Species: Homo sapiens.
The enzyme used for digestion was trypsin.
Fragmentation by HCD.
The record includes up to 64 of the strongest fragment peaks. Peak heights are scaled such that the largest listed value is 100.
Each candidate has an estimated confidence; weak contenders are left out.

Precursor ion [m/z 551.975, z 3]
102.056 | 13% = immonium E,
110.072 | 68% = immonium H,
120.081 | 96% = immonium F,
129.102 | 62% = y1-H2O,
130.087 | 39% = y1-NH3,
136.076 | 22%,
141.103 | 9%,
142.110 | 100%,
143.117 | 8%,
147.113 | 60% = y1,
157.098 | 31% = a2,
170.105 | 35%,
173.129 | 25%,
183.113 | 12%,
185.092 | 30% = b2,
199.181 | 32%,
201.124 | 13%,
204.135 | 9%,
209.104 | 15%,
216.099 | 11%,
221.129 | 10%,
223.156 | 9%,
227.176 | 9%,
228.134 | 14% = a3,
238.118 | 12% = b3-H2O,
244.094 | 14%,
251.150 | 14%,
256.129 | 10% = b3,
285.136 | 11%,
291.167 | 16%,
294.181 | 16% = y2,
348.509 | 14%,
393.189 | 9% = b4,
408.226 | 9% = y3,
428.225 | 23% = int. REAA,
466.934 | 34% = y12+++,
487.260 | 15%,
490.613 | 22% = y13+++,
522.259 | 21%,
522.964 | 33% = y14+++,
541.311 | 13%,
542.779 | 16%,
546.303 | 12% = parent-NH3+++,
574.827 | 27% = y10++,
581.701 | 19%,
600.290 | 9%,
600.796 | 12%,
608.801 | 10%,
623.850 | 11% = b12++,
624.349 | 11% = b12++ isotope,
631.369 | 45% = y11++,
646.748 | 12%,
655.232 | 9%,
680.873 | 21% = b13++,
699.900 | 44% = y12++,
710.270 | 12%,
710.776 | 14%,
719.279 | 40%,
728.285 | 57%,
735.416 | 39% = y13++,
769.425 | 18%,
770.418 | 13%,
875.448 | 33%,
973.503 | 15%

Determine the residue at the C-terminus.
That is lysine (K).

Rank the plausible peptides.
SPAHLSLIREAANFK (99%)